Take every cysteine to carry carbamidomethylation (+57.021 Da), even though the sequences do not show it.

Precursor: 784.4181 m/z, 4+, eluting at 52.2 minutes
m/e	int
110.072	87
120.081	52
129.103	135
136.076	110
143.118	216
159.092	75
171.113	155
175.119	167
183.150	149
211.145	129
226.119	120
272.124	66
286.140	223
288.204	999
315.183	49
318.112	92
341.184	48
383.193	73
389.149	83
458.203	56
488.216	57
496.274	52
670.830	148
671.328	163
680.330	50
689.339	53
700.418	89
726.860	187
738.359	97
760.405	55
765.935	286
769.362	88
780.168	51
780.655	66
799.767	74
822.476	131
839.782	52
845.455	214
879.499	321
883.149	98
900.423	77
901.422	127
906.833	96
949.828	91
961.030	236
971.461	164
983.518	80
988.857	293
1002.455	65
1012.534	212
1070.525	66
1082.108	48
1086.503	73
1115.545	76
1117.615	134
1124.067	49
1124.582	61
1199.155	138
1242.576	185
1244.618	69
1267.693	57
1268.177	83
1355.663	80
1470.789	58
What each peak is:
m/z 288.204: y2
m/z 879.499: y14^2
m/z 988.857: y24^3
m/z 765.935: y12^2
m/z 961.030: y15^2
m/z 286.140: b3
m/z 143.118: a2
m/z 845.455: y20^3
m/z 1012.534: y25^3
m/z 175.119: y1
m/z 171.113: b2
m/z 1199.155: y19^2
m/z 1117.615: y18^2
m/z 822.476: y13^2
m/z 901.422: b8
m/z 136.076: imm. Y
m/z 883.149: y21^3
m/z 738.359: b7
m/z 906.833: y22^3
m/z 318.112: internal ADM
m/z 949.828: b24^3
m/z 700.418: y11^2
m/z 110.072: imm. H
m/z 389.149: internal ADMA
m/z 159.092: imm. W
m/z 799.767: y19^3
m/z 1086.503: b10
m/z 1267.693: y20^2
m/z 488.216: b5
m/z 689.339: b12^2
m/z 780.168: precursor-NH3^4
m/z 680.330: b12-H2O^2
m/z 315.183: internal KW
m/z 1082.108: y17^2
Likeliest peptide: VADMALHYANKYNIMLVRLNSKWDLR
Probability: 99%
Mods: none
Chemical formula: C141H224N40O37S2
Precursor error: +3.7 ppm
Backbone bonds with an ion: 17 of 25
Organism: Homo sapiens
Measured neutral mass: 3133.643 Da

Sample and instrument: Organism of origin: Homo sapiens. Protein digestion was performed with trypsin. MS2 fragmentation method: HCD.